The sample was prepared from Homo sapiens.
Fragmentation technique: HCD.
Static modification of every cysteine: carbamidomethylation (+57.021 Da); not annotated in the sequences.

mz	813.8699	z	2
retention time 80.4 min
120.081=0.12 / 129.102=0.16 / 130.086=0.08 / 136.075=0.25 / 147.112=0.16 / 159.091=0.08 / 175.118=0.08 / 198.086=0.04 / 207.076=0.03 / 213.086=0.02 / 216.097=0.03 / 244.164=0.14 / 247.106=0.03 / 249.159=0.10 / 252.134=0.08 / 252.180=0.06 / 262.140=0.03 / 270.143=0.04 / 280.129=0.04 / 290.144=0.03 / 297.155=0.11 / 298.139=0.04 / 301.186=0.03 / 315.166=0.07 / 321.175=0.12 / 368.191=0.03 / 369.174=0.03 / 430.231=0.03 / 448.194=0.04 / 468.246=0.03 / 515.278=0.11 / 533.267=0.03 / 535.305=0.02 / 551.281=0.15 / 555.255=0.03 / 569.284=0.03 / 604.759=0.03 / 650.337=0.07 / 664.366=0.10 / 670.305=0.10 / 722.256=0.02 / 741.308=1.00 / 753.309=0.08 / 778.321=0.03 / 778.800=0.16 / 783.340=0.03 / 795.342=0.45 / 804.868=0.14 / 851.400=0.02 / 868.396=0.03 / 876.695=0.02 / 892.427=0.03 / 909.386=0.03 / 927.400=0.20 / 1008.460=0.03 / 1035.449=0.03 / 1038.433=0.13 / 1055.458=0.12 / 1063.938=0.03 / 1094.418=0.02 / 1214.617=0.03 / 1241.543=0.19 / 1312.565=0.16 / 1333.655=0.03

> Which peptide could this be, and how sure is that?
QSVAWQDAATGSYDK (99%)

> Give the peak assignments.
m/z 795.342: y8-NH3+
m/z 136.075: Y immonium
m/z 927.400: y9+
m/z 1241.543: y11+
m/z 147.112: y1+
m/z 1312.565: y12+
m/z 129.102: y1-H2O+
m/z 804.868: prec-H2O++
m/z 1038.433: y10-NH3+
m/z 1055.458: y10+
m/z 297.155: b3-H2O+
m/z 670.305: y6+
m/z 159.091: W immonium
m/z 130.086: y1-NH3+
m/z 315.166: b3+
m/z 298.139: b3-NH3+
m/z 198.086: b2-H2O+
m/z 216.097: b2+
m/z 368.191: b4-H2O+
m/z 369.174: b4-NH3+
m/z 868.396: b8-H2O+
m/z 262.140: y2+
m/z 555.255: b5-NH3+
m/z 909.386: y9-H2O+

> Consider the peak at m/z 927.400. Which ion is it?
The peak at m/z 927.400 is assigned to y9+, which represents the last 9 residues (DAATGSYDK), charge 1+.